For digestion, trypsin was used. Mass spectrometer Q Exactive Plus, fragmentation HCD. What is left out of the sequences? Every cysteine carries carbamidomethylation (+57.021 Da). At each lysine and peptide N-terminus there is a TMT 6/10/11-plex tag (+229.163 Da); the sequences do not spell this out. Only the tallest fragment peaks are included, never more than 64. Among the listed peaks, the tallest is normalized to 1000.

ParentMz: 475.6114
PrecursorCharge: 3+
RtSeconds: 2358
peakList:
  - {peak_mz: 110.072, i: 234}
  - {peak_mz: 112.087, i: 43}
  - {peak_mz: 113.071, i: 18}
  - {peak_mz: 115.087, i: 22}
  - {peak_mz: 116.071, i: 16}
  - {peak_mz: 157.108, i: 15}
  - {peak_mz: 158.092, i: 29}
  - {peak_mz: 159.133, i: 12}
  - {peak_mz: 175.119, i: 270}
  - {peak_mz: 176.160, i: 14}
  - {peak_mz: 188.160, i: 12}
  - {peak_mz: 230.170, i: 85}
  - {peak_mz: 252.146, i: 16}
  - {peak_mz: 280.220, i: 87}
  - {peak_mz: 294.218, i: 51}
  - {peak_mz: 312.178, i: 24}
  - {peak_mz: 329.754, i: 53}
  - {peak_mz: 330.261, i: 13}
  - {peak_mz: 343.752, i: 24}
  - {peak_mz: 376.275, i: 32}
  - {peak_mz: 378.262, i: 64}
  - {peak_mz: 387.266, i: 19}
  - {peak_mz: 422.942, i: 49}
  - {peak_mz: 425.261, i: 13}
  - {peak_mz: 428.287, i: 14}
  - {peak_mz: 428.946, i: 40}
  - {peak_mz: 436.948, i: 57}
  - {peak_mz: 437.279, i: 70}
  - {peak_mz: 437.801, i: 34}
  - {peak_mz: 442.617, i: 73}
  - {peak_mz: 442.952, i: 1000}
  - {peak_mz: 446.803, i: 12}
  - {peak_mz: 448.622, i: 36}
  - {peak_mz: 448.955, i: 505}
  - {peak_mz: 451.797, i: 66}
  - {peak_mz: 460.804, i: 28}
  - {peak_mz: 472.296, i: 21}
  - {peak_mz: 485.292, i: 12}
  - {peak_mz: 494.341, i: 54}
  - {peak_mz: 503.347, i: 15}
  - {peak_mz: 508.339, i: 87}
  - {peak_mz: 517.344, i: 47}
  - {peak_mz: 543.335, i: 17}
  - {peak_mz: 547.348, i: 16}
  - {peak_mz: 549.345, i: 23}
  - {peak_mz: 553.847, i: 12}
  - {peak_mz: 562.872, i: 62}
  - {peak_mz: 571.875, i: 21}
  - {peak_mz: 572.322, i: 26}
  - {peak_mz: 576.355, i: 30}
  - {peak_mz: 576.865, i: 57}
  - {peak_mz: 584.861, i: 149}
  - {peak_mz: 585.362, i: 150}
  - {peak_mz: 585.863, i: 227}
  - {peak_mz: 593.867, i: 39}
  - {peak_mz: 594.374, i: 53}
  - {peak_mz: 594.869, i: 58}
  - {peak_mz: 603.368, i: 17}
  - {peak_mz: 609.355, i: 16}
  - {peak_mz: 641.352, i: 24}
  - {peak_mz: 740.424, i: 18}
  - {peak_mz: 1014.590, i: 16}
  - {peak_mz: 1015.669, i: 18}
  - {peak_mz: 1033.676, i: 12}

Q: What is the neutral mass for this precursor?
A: In daltons, 1423.812, from (m/z − 1.00728) × 3.

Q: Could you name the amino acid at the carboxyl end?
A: Arginine [R].

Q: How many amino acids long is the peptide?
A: Number of residues: 7.

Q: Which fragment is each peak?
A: 175.12: y1, 312.18: y2, 425.26: y3, 294.22: b1^2, 343.75: b2^2, 157.11: y1-H2O, 158.09: y1-NH3, 641.35: y5-H3PO4, 740.42: y6-H3PO4, 378.26: b3-H3PO4^2, 451.80: b4-H3PO4^2, 1015.67: b5-H3PO4, 508.34: b5-H3PO4^2, 576.87: b6-H3PO4^2, 442.95: precursor-H3PO4^3, 110.07: imm. H, 112.09: imm. R-NH3, 230.17: tag ion

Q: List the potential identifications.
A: KVS(ph)FLHR (0.99)